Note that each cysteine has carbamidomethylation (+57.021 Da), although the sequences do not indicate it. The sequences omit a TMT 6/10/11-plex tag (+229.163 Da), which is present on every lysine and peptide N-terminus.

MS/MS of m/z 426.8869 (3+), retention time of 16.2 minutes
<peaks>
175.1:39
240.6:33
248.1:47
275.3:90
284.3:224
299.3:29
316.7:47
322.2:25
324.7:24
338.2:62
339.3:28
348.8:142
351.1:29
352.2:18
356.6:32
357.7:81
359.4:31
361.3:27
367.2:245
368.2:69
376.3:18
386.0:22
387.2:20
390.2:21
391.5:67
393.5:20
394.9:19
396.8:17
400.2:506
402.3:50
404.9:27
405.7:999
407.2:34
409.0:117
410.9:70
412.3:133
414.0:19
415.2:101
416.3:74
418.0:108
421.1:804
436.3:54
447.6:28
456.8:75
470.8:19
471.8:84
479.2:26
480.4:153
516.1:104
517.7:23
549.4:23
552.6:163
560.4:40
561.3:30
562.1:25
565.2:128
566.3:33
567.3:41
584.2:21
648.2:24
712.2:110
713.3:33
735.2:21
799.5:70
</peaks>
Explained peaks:
175.1 y1+
322.2 y2+
436.3 y3+
565.2 y4+
712.2 y5+
356.6 y5++
400.2 y6++
456.8 y7++
367.2 b1+
480.4 b2+
567.3 b3+
284.3 b3++
357.7 b4++
479.2 b6++
552.6 b7++
348.8 b4-H2O++
421.1 parent-H2O+++
368.2 b1+ 13C
566.3 y4+ 13C
713.3 y5+ 13C
Shortlist:
#1 HISM[+15.9949]ENFR, probability 0.99
Mods: oxidation on M4 | Calculated monoisotopic mass: 1277.6389 Da | Error: -0.1 ppm | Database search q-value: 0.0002 | Taxon: Homo sapiens | Neutral mass: 1277.639 Da | Order not shown by the fragments: none

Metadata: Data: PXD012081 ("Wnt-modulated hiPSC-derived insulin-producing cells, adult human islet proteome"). The analysed material came from Homo sapiens. Conditions of this sample: run type: fraction series; material: hiPSC-derived pancreatic endocrine cells and adult pancreatic islets (mixed in TMT pool); extract: basic pH reversed-phase peptide fraction. Proteins were subjected to digestion with trypsin. For these measurements the instrument was Orbitrap Fusion and fragmentation was done by CID. Low-resolution MS/MS; allow 0.5 m/z on fragment masses.